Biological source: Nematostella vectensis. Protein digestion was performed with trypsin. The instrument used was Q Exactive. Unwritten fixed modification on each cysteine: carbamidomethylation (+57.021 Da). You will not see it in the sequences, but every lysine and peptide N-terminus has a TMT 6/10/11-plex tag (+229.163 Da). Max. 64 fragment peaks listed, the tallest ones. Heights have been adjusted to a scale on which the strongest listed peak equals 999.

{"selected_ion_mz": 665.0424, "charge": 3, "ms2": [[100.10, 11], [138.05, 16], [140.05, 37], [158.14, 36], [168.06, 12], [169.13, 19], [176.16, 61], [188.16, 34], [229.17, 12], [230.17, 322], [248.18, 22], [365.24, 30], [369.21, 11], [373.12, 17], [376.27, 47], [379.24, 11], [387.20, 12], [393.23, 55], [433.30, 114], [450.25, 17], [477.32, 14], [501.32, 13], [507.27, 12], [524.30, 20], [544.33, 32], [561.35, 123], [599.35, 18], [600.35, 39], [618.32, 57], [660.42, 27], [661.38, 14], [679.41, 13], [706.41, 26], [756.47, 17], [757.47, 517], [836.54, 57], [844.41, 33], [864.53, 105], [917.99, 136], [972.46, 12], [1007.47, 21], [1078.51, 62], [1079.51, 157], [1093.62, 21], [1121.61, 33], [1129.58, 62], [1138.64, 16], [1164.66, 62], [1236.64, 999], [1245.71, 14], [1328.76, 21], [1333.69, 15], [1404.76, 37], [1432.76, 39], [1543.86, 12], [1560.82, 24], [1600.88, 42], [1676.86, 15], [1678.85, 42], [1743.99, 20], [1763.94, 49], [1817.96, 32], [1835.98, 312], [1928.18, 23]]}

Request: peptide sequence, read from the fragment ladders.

Given a precursor m/z of 665.0424 and a charge of 3+, the neutral mass equals 1992.105 Da.

From a start of water plus a proton (19.018), the y ions read from the C-terminal end:
y1 376.27: +357.25 = K(+229.16)
y2 433.30: +57.03 = G
y3 561.35: +128.05 = Q
y4 660.42: +99.07 = V
y5 757.47: +97.05 = P
y ion 1129.58: +372.11 = a stretch that the mass alone does not identify
y ion 1543.86: +414.28 = a gap that fits G + K(+229.16) (order open)
y ion 1600.88: +57.02 = G
From the end of the y ladder to the whole peptide (MH+): 392.23 = Y with the terminal +229.16

b fragments, read from the N-terminus, starting with one proton (1.007):
b1 393.23: +392.22 = Y with the terminal +229.16
b2 450.25: +57.02 = G
b3 507.27: +57.02 = G
b4 864.53: +357.26 = K(+229.16)
b6 1121.61: +257.08 = a gap that fits C(+57.02) + P (order open)
b7 1236.64: +115.03 = D
b8 1333.69: +97.05 = P
b9 1432.76: +99.07 = V
b10 1560.82: +128.06 = Q
Final b -> MH+ less water: 414.28 = a gap that fits G + K(+229.16) (order open)

Reading, N- to C-terminus: YGGK(257.08 Da)DPVQGK (unresolved stretches are given as masses).

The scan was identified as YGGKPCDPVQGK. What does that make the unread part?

257.08 = PC(cam) (calculated 257.083)
Its calculated mass is 1992.107 Da, and the precursor gives 1992.105.

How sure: secure
Fragment matches: tag ion (230.17), a1 (365.24), int. PCD (373.12), y1 (376.27), y5++ (379.24), b1 (393.23), y2 (433.30), b2 (450.25), b3 (507.27), y3-NH3 (544.33), y3 (561.35), y4 (660.42), y5 (757.47), a4 (836.54), b4 (864.53), a6 (1093.62), b6 (1121.61), y8 (1129.58), b7 (1236.64), b8 (1333.69), a9 (1404.76), b9 (1432.76), y10 (1543.86), b10 (1560.82), y11 (1600.88)